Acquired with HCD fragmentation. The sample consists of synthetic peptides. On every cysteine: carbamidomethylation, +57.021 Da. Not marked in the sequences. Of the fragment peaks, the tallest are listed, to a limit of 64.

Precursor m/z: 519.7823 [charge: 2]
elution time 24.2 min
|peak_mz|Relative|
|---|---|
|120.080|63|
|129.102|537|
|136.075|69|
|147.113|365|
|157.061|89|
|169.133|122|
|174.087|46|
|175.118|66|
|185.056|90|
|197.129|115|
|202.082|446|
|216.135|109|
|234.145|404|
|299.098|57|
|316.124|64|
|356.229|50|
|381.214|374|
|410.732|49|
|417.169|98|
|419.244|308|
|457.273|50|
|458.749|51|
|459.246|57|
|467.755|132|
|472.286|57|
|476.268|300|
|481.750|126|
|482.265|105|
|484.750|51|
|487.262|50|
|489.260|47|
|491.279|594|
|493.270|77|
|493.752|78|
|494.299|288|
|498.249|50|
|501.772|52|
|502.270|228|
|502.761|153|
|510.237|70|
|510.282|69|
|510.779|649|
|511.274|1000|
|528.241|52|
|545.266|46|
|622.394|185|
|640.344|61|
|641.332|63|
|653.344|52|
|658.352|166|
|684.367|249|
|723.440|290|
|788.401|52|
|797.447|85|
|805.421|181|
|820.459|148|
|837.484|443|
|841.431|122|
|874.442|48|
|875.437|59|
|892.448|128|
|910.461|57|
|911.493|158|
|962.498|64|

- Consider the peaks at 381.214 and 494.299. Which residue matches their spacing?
  The separation is 113.085, consistent with leucine or isoleucine (L/I) at residue mass 113.084.

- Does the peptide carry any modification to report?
  No.

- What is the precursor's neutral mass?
  The calculation (m/z − 1.00728) × 2 returns 1037.550 Da.

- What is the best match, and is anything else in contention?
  {"SNNTKIFSK": "99%"}

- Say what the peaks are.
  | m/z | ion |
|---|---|
| 511.274 | prec-NH3++ |
| 510.779 | prec-H2O++ |
| 129.102 | y1-H2O |
| 202.082 | b2 |
| 837.484 | y7 |
| 234.145 | y2 |
| 381.214 | y3 |
| 147.113 | y1 |
| 419.244 | y7++ |
| 476.268 | y8++ |
| 723.440 | y6 |
| 494.299 | y4 |
| 622.394 | y5 |
| 805.421 | b7 |
| 658.352 | b6 |
| 820.459 | y7-NH3 |
| 467.755 | y8-NH3++ |
| 892.448 | b8 |
| 216.135 | y2-H2O |
| 417.169 | b4 |
| 185.056 | b2-NH3 |
| 316.124 | b3 |
| 120.080 | Imm-F |
| 641.332 | b6-NH3 |
| 640.344 | b6-H2O |
| 875.437 | b8-NH3 |
| 299.098 | b3-NH3 |
| 528.241 | b5-NH3 |
| 788.401 | b7-NH3 |
| 410.732 | y7-NH3++ |
| 874.442 | b8-H2O |
| 174.087 | a2 |
| 545.266 | b5 |

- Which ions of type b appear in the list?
  b2, b3, b4, b5, b6, b7 and b8.